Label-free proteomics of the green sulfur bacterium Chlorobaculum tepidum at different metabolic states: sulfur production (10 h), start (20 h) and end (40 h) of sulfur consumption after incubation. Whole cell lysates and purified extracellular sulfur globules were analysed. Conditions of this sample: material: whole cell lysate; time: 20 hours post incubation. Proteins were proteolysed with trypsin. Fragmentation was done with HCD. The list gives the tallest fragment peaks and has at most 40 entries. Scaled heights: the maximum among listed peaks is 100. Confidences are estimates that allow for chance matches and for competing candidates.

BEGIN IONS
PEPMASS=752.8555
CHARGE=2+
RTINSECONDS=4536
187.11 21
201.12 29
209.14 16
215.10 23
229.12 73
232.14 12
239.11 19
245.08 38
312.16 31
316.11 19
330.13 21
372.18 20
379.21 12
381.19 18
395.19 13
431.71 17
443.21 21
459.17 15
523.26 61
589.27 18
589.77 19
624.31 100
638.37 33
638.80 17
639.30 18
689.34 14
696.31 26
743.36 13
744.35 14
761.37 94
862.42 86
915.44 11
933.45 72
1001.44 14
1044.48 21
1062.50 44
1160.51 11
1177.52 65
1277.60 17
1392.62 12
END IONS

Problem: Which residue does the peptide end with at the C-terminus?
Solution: R, arginine.

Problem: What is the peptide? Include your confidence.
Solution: IDVDEATHTGSFGR 99%

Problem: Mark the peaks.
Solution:
- y2, 232.14
- y3, 379.21
- y5, 523.26
- y6, 624.31
- y7, 761.37
- y7²⁺, 381.19
- y8, 862.42
- y8²⁺, 431.71
- y9, 933.45
- y10, 1062.50
- y11, 1177.52
- y11²⁺, 589.27
- y12²⁺, 638.80
- y13²⁺, 696.31
- b2, 229.12
- b4, 443.21
- y7-H2O, 743.36
- y7-H2O²⁺, 372.18
- y9-H2O, 915.44
- y10-H2O, 1044.48
- a2, 201.12
- int(DV-CO), 187.11
- int(DV), 215.10
- int(TH), 239.11
- int(DE), 245.08
- int(DEA), 316.11
- int(DVD), 330.13
- int(DVDE), 459.17
- y11²⁺ M+1, 589.77
- y12²⁺ M+1, 639.30

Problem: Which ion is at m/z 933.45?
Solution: The ion y9 gives the peak at m/z 933.45; it corresponds to the last 9 residues (ATHTGSFGR), charge 1+.